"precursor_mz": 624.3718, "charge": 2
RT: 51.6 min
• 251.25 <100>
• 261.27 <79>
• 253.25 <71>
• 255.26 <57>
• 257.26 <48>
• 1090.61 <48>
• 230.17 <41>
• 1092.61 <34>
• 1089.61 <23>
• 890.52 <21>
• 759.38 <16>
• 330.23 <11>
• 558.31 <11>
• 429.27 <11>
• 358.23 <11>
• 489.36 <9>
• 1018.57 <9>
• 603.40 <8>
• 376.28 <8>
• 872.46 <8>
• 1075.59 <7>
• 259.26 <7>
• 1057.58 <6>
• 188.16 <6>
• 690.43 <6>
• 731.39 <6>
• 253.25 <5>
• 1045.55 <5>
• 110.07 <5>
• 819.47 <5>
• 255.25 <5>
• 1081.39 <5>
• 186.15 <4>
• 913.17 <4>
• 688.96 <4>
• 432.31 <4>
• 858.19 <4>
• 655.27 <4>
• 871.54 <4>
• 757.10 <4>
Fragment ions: {"tag ion": 230.17, "a1": 330.23, "b1": 358.23, "y1": 376.28, "b2": 429.27, "y2": 489.36, "b3": 558.31, "y3": 603.40, "y4": 690.43, "a5": 731.39, "b5": 759.38, "y5": 819.47, "b6": 872.46, "y6": 890.52}
Likeliest peptide: (tmt)-QAESNLK(tmt)
Match probability: 0.99
Calculated monoisotopic mass: 1246.7287 Da | Precursor error: +0.3 ppm | Bonds covered: 6 of 6 | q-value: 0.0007 | Neutral mass: 1246.729 Da

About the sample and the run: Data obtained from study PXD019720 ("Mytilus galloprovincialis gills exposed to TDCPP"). Biological source: Mytilus galloprovincialis. Experimental condition: run type: fraction series; material: gills; mixed conditions: control, solvent control (acetone) and TDCPP 10 µg/L at 7 and 28 days; extract: high pH reversed-phase peptide fraction; fraction: fraction 4. Digestion was done with trypsin. Acquisition instrument: LTQ Orbitrap Elite.